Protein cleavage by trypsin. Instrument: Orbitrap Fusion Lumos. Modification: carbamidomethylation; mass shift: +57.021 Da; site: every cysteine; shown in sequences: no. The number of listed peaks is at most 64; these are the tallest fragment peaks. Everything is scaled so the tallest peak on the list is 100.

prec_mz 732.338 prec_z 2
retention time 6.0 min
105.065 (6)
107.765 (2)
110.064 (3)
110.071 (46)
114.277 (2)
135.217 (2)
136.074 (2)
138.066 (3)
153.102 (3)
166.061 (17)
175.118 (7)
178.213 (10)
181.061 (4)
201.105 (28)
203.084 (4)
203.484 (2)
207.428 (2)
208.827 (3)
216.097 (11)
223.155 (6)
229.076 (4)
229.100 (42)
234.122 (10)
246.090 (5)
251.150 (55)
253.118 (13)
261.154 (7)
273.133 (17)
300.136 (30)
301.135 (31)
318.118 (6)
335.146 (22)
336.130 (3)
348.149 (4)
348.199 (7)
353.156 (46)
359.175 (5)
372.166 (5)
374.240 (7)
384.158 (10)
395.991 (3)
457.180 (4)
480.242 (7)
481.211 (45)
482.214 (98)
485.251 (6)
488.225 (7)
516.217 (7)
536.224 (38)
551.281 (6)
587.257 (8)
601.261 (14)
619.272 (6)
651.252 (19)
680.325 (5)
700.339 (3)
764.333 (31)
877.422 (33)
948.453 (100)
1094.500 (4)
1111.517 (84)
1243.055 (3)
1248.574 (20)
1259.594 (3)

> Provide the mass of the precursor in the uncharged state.
With 1.00728 as the proton mass, (m/z − 1.00728) × 2 = 1462.661 Da.

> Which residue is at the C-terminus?
Arginine, i.e. R.

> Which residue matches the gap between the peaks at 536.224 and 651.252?
Taking the difference yields 115.028, in agreement with aspartate (D), residue mass 115.027.

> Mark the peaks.
110.071 H immonium, 136.074 Y immonium, 175.118 y1+, 216.097 b2+, 335.146 y2+, 336.130 b3-NH3+, 353.156 b3+, 372.166 int(HYA), 485.251 int(HYAL), 488.225 a4+, 516.217 b4+, 536.224 y4+, 587.257 b5+, 651.252 y5+, 700.339 b6+, 764.333 y6+, 877.422 y7+, 948.453 y8+, 1094.500 y9-NH3+, 1111.517 y9+, 1248.574 y10+

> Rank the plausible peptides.
SQHYALLDNSCR
Est. probability: 99%

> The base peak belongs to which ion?
At m/z 948.453: y8+, corresponding to the last 8 residues (ALLDNSCR), charge 1+.